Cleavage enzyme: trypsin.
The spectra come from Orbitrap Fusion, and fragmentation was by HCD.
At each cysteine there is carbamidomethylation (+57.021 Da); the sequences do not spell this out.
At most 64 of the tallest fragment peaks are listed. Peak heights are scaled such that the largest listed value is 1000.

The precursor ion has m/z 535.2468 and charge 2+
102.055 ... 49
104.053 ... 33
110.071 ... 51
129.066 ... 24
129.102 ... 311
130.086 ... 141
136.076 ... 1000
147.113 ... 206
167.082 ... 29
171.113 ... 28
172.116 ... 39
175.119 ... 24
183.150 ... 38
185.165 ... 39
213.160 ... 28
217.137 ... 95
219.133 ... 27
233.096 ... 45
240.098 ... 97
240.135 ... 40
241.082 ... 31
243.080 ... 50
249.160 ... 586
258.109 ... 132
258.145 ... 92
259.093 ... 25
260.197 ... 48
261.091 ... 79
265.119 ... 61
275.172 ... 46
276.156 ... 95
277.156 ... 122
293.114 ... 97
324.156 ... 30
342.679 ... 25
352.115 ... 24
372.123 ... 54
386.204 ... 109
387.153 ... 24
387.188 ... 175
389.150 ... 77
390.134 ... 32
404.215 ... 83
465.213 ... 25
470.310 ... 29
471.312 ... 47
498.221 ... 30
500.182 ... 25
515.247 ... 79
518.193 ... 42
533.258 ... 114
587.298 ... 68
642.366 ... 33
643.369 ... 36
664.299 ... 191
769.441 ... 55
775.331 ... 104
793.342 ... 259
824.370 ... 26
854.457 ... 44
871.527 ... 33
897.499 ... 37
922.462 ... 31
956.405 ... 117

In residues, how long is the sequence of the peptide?
Its length is 8 residues.

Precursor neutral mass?
A neutral mass of 1068.479 Da follows from (m/z − 1.00728) × 2.

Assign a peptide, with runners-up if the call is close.
LYEMEQEK
Confidence: 99%

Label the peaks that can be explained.
- 102.055: Imm-E
- 104.053: Imm-M
- 129.102: y1-H2O
- 130.086: y1-NH3
- 136.076: Imm-Y
- 147.113: y1
- 233.096: int EM-CO
- 240.098: int EQ-H2O
- 243.080: int EM-H2O
- 249.160: a2
- 258.109: int EQ
- 258.145: y2-H2O
- 261.091: int EM
- 265.119: int YE-CO
- 276.156: y2
- 277.156: b2
- 293.114: int YE
- 372.123: int EME-H2O
- 386.204: y3-H2O
- 387.153: int EQE
- 387.188: y3-NH3
- 389.150: int MEQ
- 390.134: int EME
- 404.215: y3
- 515.247: y4-H2O
- 518.193: int EMEQ
- 533.258: y4
- 664.299: y5
- 775.331: y6-H2O
- 793.342: y6
- 956.405: y7